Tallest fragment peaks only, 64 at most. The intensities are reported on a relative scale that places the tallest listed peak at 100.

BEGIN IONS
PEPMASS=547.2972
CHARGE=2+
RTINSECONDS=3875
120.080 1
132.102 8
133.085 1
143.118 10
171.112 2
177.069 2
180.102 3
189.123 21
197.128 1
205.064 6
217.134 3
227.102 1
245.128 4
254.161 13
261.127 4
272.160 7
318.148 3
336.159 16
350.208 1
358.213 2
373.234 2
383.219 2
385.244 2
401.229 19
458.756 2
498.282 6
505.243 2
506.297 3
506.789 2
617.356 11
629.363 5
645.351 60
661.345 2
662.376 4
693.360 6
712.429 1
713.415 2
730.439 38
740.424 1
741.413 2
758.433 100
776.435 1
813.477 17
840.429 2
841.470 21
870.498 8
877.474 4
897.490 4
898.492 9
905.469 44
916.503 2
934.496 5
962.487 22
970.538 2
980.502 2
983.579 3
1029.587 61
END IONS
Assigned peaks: 132.102 (y1); 189.123 (y2); 336.159 (y3); 693.360 (y6); 840.429 (y7); 254.161 (b2); 401.229 (b3); 498.282 (b4); 645.351 (b5); 758.433 (b6); 905.469 (b7); 962.487 (b8); 171.112 (y2-H2O); 272.160 (y3-CH4SO); 318.148 (y3-H2O); 385.244 (y4-CH4SO); 629.363 (y6-CH4SO); 776.435 (y7-CH4SO); 383.219 (b3-H2O); 740.424 (b6-H2O); 741.413 (b6-NH3); 841.470 (b7-CH4SO); 898.492 (b8-CH4SO); 373.234 (a3); 617.356 (a5); 730.439 (a6); 877.474 (a7); 934.496 (a8); 177.069 (int. M[Oxidation]G-CO); 205.064 (int. M[Oxidation]G); 217.134 (int. PF-CO); 245.128 (int. PF); 261.127 (int. LM[Oxidation]); 358.213 (int. PFL); 505.243 (int. PFLM[Oxidation]); 120.080 (imm. F)
Suggested sequence: RPFPFLM[Oxidation]GL
Confidence: high
Modified residues: oxidation on M7
Formula: C53H80N12O11S
Monoisotopic mass: 1092.5790 Da
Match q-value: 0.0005
Order not shown by the fragments: R1-P2

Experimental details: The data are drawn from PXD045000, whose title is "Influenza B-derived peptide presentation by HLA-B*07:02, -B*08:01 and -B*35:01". Taxonomy: Homo sapiens. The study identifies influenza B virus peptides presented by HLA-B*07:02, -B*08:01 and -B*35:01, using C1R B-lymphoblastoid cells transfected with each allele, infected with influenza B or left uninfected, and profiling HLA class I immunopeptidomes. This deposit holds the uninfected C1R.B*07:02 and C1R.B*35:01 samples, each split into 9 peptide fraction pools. Experimental condition: strain: C1R.B*07:02; material: B-lymphoblastoid cells; genotype: transfected with HLA-B*07:02; treatment: uninfected; extract: HLA class I peptides immunopurified with W6/32 antibody; fraction: pool 3. The peptides were measured without protease digestion. The instrument was Q Exactive.